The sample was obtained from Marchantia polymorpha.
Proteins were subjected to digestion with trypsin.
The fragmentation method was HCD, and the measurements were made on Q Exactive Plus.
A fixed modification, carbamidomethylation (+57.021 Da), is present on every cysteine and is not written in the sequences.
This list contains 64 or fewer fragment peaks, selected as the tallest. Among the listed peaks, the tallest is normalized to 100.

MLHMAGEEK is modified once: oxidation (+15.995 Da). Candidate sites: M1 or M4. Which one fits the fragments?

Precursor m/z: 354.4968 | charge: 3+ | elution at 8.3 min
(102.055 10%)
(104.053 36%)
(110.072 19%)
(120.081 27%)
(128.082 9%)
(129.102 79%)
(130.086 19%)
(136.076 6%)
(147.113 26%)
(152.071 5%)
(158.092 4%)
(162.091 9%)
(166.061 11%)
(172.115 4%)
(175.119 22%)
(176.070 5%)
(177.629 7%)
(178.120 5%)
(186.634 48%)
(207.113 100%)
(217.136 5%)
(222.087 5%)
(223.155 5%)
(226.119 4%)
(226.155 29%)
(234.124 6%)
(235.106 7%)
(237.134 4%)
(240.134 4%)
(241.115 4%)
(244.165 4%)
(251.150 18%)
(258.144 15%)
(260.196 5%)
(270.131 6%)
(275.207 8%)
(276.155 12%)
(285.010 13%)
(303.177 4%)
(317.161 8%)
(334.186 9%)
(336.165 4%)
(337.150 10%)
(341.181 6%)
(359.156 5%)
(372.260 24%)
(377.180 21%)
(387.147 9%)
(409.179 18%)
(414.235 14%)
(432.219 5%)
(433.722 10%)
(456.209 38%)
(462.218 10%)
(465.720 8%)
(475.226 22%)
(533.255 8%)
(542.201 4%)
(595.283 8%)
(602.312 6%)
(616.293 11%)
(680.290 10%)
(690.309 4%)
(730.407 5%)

The modified residue is M4: MLHM(+15.99)AGEEK. The signal assigned to y7²⁺ at 409.179, y8²⁺ at 465.720 and y6 at 680.290 is compatible with M4 and not with M1.

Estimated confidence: almost certain, 99%
Labelled peaks:
102.06 imm E
104.05 imm M
110.07 imm H
129.10 y1-H2O
130.09 y1-NH3
147.11 y1
217.14 a2
258.14 y2-H2O
276.16 y2
377.18 y7-CH4SO²⁺
387.15 int(AGEE)
409.18 y7²⁺
433.72 y8-CH4SO²⁺
462.22 y4
465.72 y8²⁺
533.26 y5
616.29 y6-CH4SO
680.29 y6